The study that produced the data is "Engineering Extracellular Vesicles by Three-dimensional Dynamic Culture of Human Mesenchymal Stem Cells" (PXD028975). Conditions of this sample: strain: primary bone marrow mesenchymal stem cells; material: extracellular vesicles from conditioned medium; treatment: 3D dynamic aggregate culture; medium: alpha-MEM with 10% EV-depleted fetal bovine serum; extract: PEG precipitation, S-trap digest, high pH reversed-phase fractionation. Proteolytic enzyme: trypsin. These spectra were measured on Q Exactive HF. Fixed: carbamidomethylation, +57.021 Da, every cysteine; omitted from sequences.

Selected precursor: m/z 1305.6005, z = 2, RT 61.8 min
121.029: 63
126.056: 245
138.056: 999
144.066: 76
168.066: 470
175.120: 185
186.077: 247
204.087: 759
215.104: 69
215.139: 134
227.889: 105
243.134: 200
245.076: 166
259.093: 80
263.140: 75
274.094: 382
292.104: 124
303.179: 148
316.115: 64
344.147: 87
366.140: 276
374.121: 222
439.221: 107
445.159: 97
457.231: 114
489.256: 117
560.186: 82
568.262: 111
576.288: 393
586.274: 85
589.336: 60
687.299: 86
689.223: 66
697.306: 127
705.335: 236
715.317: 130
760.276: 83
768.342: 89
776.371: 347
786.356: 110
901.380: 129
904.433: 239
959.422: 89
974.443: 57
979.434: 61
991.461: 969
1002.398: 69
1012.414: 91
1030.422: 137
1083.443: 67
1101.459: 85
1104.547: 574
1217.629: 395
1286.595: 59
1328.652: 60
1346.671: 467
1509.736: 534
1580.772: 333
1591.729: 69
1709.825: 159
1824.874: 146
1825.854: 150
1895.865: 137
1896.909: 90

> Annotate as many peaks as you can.
175.120	y(1)
215.104	int(VD)
215.139	a(2)
243.134	b(2)
245.076	int(DE)
259.093	int(EE)
303.179	y(2)
316.115	int(EAD)
344.147	int(VDE)
374.121	int(DEE)
439.221	b(4)-H2O
445.159	int(DEEA)
457.231	b(4)
489.256	y(3)
568.262	b(5)-H2O
576.288	y(4)
586.274	b(5)
697.306	b(6)-H2O
705.335	y(5)
715.317	b(6)
768.342	b(7)-H2O
776.371	y(6)
786.356	b(7)
901.380	b(8)
904.433	y(7)
974.443	y(8)-NH3
991.461	y(8)
1012.414	b(9)-H2O
1030.422	b(9)
1083.443	b(10)-H2O
1101.459	b(10)
1104.547	y(9)
1217.629	y(10)
1328.652	y(11)-H2O
1346.671	y(11)
1509.736	y(12)
1580.772	y(13)
1709.825	y(14)
1895.865	y(16)

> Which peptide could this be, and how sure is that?
#1 ELVDEEADEAYELLSQAESWQR, probability 0.99